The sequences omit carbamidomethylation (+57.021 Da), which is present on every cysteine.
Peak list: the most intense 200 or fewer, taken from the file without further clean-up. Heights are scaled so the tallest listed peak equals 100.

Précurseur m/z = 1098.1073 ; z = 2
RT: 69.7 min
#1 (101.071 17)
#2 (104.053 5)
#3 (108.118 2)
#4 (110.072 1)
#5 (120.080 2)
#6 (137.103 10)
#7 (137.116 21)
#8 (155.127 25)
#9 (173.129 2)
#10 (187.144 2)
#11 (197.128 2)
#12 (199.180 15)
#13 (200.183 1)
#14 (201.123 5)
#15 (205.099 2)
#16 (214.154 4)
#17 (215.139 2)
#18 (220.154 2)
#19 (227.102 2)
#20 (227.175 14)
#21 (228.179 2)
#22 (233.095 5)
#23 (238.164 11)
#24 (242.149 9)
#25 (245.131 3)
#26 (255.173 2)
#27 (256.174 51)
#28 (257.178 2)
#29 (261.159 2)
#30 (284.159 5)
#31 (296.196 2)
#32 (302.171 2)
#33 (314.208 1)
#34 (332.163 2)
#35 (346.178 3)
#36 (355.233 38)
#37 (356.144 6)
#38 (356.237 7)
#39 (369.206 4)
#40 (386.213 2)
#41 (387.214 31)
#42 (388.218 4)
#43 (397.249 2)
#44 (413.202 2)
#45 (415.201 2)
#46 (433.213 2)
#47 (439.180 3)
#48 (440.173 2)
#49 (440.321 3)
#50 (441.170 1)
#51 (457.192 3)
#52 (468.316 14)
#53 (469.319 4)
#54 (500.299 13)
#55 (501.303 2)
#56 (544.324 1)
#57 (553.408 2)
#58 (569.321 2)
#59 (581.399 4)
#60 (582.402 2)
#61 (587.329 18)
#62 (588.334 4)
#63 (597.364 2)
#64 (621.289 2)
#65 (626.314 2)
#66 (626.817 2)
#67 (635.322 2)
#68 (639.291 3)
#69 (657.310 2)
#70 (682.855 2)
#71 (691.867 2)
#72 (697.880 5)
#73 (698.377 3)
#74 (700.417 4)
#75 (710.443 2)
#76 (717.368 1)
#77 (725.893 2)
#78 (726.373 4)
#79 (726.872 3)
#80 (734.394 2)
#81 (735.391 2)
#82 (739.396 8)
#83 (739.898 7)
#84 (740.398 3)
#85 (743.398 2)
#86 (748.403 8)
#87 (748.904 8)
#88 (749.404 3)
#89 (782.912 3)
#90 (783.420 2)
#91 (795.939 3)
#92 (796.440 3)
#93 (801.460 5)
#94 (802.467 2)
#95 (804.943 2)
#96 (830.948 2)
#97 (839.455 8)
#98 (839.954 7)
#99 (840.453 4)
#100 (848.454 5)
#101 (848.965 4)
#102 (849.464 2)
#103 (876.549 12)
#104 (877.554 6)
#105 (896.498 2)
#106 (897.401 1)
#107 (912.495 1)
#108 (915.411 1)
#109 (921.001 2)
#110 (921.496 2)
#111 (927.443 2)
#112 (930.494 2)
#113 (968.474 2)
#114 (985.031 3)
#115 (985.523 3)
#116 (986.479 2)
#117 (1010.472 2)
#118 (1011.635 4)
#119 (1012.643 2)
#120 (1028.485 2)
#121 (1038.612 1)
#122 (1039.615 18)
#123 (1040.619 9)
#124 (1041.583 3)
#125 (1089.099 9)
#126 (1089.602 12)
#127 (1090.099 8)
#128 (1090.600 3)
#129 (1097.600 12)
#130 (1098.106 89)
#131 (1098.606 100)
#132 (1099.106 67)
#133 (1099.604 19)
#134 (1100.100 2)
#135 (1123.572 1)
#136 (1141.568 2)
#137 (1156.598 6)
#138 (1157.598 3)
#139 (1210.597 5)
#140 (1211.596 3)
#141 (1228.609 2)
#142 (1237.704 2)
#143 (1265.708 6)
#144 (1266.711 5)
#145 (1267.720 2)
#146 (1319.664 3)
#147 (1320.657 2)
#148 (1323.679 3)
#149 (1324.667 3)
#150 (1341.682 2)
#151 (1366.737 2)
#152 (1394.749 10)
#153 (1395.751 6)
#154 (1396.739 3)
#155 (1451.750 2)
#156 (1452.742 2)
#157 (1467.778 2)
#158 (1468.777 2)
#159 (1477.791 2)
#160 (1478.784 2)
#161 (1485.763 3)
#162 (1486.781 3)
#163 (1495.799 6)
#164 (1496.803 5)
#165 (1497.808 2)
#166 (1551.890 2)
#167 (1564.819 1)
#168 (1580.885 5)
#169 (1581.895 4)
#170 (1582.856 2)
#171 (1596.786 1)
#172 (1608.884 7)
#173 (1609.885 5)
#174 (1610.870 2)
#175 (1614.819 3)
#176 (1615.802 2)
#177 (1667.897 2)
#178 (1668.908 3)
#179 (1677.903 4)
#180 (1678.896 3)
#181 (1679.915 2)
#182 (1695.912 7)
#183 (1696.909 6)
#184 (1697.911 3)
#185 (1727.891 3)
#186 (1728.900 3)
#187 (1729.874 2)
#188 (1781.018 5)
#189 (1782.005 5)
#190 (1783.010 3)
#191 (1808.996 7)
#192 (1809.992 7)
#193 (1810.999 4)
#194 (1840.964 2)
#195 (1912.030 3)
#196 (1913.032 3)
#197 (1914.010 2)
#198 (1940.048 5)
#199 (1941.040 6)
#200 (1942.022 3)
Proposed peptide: LLQIIER(+10)YPEETLSLMTK(+8)
Confidence: 0.99
Mods: a heavy SILAC label on R7 and a heavy SILAC label on K18 | Monoisotopic mass: 2194.2038 Da | Precursor mass error: -1.7 ppm | Cleavages seen: 15 of 17 | From protein: DNA-dependent protein kinase catalytic subunit (PRKDC, P78527) | Position in protein: 3468-3485 | Measured neutral mass: 2194.200 Da | Residues whose order the peaks leave open: P9-E10
Fragment annotation: 101.07 (Imm-Q), 104.05 (Imm-M), 137.12 (y1-H2O), 155.13 (y1), 173.13 (int(LS-CO)), 187.14 (int(TL-CO)), 197.13 (int(TL-H2O)), 199.18 (a2), 200.18 (a2 13C), 201.12 (int(LS)), 205.10 (int(MT-CO)), 214.15 (int(LQ-CO)), 215.14 (int(TL)), 227.10 (int(PE)), 227.18 (b2), 228.18 (b2 13C), 233.10 (int(MT)), 238.16 (y2-H2O), 242.15 (int(LQ)), 245.13 (int(LM)), 256.17 (y2), 257.18 (y2 13C), 284.16 (int(TLS-H2O)), 296.20 (int(LSL-H2O)), 302.17 (int(TLS)), 314.21 (int(LSL)), 332.16 (int(SLM)), 346.18 (int(LMT)), 355.23 (b3), 356.14 (int(PEE)), 356.24 (b3 13C), 369.21 (y3-H2O), 387.21 (y3), 388.22 (y3 13C), 433.21 (int(SLMT)), 440.32 (a4), 457.19 (int(PEET)), 468.32 (b4), 469.32 (b4 13C), 500.30 (y4), 501.30 (y4 13C), 553.41 (a5), 569.32 (y5-H2O), 581.40 (b5), 582.40 (b5 13C), 587.33 (y5), 588.33 (y5 13C), 657.31 (int(PEETLS)), 697.88 (b11^2), 698.38 (b11^2 13C), 700.42 (y6), 710.44 (b6), 739.40 (b12-H2O^2), 739.90 (b12-H2O^2 13C), 740.40 (b12-H2O^2 13C2), 748.40 (b12^2), 748.90 (b12^2 13C), 749.40 (b12^2 13C2), 795.94 (b13-H2O^2), 796.44 (b13-H2O^2 13C), 801.46 (y7), 802.47 (y7 13C), 804.94 (b13^2), 839.46 (b14-H2O^2), 839.95 (b14-H2O^2 13C), 840.45 (b14-H2O^2 13C2), 848.45 (b14^2), 876.55 (b7), 877.55 (b7 13C), 912.50 (y8-H2O), 921.00 (y15^2), 921.50 (y15^2 13C), 930.49 (y8), 985.03 (y16^2), 1039.62 (b8), 1040.62 (b8 13C), 1089.10 (parent-H2O^2), 1089.60 (parent-H2O^2 13C), 1090.10 (parent-H2O^2 13C2), 1090.60 (parent-H2O^2 13C3), 1098.11 (parent^2), 1098.61 (parent^2 13C), 1099.11 (parent^2 13C2), 1099.60 (parent^2 13C3), 1156.60 (y10), 1157.60 (y10 13C), 1265.71 (b10), 1266.71 (b10 13C), 1267.72 (b10 13C2), 1319.66 (y11), 1320.66 (y11 13C), 1394.75 (b11), 1395.75 (b11 13C), 1477.79 (b12-H2O), 1478.78 (b12-H2O 13C), 1485.76 (y12), 1495.80 (b12), 1496.80 (b12 13C), 1497.81 (b12 13C2), 1580.89 (a13), 1581.90 (a13 13C), 1608.88 (b13), 1609.89 (b13 13C), 1614.82 (y13), 1677.90 (b14-H2O), 1678.90 (b14-H2O 13C), 1695.91 (b14), 1696.91 (b14 13C), 1697.91 (b14 13C2), 1727.89 (y14), 1728.90 (y14 13C), 1809.00 (b15), 1809.99 (b15 13C), 1811.00 (b15 13C2), 1840.96 (y15), 1940.05 (b16), 1941.04 (b16 13C)

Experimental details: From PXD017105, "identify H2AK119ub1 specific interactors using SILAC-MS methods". Material from Homo sapiens was analysed. Sample details: strain: HEK293T; material: nuclear extract pull-down; extract: mononucleosome pull-down, in-gel digest; bait: H2AK119ub1 mononucleosome and unmodified H2A mononucleosome mixed. The proteins were cleaved with trypsin. Precursors were fragmented using HCD; instrument: Q Exactive.